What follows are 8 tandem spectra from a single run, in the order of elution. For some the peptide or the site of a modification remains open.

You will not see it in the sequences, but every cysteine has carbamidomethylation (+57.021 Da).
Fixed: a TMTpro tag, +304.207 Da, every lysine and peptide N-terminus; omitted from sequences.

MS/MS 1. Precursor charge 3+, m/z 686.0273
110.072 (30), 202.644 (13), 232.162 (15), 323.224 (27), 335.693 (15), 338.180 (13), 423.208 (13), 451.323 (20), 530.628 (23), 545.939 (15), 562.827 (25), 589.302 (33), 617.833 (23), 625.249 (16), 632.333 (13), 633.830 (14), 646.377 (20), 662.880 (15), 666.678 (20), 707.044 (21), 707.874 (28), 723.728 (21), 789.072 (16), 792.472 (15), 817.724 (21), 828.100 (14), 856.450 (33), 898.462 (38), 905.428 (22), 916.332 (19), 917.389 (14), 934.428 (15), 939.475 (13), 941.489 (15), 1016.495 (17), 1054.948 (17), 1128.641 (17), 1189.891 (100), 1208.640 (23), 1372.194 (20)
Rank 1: unidentified
Observed mass: 2055.060 Da

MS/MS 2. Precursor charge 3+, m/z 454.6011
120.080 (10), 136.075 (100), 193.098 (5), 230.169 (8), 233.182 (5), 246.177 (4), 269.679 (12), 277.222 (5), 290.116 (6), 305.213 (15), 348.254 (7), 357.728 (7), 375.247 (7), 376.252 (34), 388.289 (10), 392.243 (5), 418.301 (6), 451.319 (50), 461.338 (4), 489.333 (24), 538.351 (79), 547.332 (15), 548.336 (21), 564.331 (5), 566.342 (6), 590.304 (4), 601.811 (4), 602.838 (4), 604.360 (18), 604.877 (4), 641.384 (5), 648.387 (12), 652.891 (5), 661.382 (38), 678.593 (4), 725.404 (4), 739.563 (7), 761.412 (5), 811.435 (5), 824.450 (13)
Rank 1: ALDGYSK
Posterior probability: 85%
PTMs: only the fixed ones
Explained intensity: 68%
Observed mass: 1360.781 Da
Annotated peaks: 136.075 (imm Y), 269.679 (y2++), 305.213 (whole tag), 348.254 (a1), 376.252 (b1), 451.319 (y1), 461.338 (a2), 489.333 (b2), 538.351 (y2), 604.360 (b3), 661.382 (b4), 824.450 (b5)

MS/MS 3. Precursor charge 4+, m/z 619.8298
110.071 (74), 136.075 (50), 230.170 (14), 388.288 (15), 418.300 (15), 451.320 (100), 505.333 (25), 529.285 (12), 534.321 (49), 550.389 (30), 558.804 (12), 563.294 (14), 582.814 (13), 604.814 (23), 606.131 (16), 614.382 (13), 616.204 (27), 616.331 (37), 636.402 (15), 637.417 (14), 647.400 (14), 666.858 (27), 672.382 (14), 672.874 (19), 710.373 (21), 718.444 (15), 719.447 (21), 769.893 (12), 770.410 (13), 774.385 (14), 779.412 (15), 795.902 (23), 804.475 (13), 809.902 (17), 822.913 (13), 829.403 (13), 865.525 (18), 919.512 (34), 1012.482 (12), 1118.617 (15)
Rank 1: unidentified
Observed mass: 2475.290 Da

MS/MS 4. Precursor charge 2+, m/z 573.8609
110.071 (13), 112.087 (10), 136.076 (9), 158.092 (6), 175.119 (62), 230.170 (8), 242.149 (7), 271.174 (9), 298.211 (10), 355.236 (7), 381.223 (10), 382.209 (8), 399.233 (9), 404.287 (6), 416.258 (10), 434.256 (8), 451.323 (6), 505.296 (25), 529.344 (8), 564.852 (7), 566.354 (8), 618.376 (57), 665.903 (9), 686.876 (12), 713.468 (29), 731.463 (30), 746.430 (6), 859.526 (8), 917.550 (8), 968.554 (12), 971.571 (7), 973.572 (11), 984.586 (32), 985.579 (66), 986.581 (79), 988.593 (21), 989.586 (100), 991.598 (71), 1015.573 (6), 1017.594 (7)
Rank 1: EALIQLR
Posterior probability: 85%
PTMs: only the fixed ones
Explained intensity: 36%
Observed mass: 1145.707 Da
Annotated peaks: 112.087 (imm R-NH3), 158.092 (y1-NH3), 175.119 (y1), 271.174 (y2-NH3), 298.211 (int ALI), 355.236 (int LIQ), 399.233 (y3-NH3), 416.258 (y3), 434.256 (b1), 505.296 (b2), 529.344 (y4), 564.852 (precursor-H2O++), 618.376 (b3), 713.468 (y6), 731.463 (b4), 859.526 (b5)

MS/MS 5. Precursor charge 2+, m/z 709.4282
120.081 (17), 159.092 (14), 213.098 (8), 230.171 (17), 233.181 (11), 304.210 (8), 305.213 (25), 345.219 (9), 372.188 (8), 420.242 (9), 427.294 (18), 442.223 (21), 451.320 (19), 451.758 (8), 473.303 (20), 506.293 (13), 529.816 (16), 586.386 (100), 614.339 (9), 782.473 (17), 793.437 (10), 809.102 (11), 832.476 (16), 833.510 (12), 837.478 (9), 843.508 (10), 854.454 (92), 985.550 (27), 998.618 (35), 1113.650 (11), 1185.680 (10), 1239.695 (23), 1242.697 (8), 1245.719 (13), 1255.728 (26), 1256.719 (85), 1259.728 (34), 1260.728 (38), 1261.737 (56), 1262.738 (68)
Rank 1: unknown
Observed mass: 1416.842 Da

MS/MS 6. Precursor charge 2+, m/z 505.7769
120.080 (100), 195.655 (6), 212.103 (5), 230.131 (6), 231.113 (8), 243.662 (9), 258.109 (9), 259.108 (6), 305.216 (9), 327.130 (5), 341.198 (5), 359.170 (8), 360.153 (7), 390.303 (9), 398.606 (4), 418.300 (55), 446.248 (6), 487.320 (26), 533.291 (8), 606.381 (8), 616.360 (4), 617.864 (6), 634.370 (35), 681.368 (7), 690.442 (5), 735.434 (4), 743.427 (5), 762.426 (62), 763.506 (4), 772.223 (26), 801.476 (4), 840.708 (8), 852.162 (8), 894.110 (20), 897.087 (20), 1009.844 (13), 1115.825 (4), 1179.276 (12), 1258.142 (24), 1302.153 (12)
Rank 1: unidentified
Observed mass: 1009.539 Da

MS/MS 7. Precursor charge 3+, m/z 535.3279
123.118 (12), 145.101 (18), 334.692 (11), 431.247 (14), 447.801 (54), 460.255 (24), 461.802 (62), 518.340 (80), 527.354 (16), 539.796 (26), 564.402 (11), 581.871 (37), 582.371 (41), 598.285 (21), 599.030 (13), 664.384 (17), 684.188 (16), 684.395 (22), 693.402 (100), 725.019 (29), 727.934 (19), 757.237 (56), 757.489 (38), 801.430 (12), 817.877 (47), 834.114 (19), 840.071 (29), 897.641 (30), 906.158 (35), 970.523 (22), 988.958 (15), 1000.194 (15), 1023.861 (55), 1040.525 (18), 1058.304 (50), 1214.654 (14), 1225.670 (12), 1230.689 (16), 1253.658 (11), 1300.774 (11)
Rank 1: no peptide assigned
Observed mass: 1602.962 Da

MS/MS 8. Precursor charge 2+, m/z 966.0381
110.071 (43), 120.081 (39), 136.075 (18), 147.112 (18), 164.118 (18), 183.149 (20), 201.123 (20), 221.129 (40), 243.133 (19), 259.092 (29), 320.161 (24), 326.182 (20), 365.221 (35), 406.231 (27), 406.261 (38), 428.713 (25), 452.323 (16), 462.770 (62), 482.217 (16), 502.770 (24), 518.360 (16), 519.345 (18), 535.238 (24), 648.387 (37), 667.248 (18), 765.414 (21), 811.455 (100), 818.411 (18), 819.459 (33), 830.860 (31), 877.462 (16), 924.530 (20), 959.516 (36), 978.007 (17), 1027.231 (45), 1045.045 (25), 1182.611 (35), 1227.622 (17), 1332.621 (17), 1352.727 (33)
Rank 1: none found
Observed mass: 1930.062 Da

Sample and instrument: Derived from Homo sapiens. Recorded for this sample: run type: fraction series; material: spinal cord tissue; extract: high-pH reversed-phase peptide fraction; fraction: 87. The digestion used trypsin. Data were collected with HCD fragmentation on Orbitrap Astral.